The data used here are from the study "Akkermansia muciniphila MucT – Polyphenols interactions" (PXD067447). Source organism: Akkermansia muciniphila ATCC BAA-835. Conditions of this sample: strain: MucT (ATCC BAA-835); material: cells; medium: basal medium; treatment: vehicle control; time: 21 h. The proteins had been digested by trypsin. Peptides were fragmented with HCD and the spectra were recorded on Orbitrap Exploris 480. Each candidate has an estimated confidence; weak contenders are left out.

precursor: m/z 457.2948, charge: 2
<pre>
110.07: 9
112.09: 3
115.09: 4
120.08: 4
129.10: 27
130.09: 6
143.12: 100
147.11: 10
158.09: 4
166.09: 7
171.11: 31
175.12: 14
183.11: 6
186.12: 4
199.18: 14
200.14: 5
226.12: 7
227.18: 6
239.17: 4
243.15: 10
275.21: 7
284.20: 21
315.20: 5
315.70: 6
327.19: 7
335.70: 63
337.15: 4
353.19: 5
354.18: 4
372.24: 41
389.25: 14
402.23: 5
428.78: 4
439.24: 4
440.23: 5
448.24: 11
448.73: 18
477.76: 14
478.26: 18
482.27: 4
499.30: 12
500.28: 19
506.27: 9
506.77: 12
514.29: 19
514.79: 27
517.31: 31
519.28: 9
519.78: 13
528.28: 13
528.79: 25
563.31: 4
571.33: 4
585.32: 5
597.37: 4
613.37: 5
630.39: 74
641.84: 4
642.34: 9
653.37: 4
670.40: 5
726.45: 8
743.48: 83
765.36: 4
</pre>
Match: GILLQNKK
Probability: 99%
Close rivals: none in contention
Modifications: none; Calculated monoisotopic mass: 912.5757 Da; Error: -0.7 ppm; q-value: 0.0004; Species: Akkermansia muciniphila; Observed mass: 912.575 Da
Annotation:
<pre>
110.07: 9 [?]
112.09: 3 [?]
115.09: 4 [?]
120.08: 4 [?]
129.10: 27 [y1-H2O]
130.09: 6 [y1-NH3]
143.12: 100 [a2]
147.11: 10 [y1]
158.09: 4 [?]
166.09: 7 [?]
171.11: 31 [b2]
175.12: 14 [?]
183.11: 6 [?]
186.12: 4 [?]
199.18: 14 [IL-CO internal]
200.14: 5 [?]
226.12: 7 [?]
227.18: 6 [IL internal]
239.17: 4 [?]
243.15: 10 [NK internal]
275.21: 7 [y2]
284.20: 21 [b3]
315.20: 5 [?]
315.70: 6 [y5++]
327.19: 7 [?]
335.70: 63 [?]
337.15: 4 [?]
353.19: 5 [?]
354.18: 4 [?]
372.24: 41 [y6++]
389.25: 14 [y3]
402.23: 5 [?]
428.78: 4 [y7++]
439.24: 4 [?]
440.23: 5 [?]
448.24: 11 [?]
448.73: 18 [?]
477.76: 14 [?]
478.26: 18 [?]
482.27: 4 [?]
499.30: 12 [y4-H2O]
500.28: 19 [y4-NH3]
506.27: 9 [?]
506.77: 12 [?]
514.29: 19 [?]
514.79: 27 [?]
517.31: 31 [y4]
519.28: 9 [?]
519.78: 13 [?]
528.28: 13 [?]
528.79: 25 [?]
563.31: 4 [?]
571.33: 4 [?]
585.32: 5 [?]
597.37: 4 [?]
613.37: 5 [y5-NH3]
630.39: 74 [y5]
641.84: 4 [?]
642.34: 9 [?]
653.37: 4 [?]
670.40: 5 [?]
726.45: 8 [y6-NH3]
743.48: 83 [y6]
765.36: 4 [?]
</pre>